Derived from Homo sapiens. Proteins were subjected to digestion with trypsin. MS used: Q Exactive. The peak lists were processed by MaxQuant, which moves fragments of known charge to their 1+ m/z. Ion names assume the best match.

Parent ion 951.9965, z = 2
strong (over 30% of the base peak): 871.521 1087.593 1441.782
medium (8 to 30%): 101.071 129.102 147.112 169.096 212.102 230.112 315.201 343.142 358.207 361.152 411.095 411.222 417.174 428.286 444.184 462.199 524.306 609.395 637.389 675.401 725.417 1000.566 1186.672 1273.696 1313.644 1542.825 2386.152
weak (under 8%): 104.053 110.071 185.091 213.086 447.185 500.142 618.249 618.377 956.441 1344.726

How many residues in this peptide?
Number of residues: 19.

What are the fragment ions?
y15	1441.782
y9	871.521
y11	1087.593
b4	462.199
immonium Q	101.071
y12	1186.672
y13	1273.696
b4-H2O	444.184
TQ internal	230.112
y1-H2O	129.102
y1	147.112
y10	1000.566
TQ-H2O internal	212.102
y16	1542.825
b3	361.152
PA internal	169.096
y7	675.401
b3-H2O	343.142
y14	1344.726
immonium M	104.053
y6	618.377

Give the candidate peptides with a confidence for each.
MTQTPASVSEPVGGTVTIK (prob. 99%)

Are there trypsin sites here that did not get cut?
No, none.

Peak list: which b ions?
b3 and b4.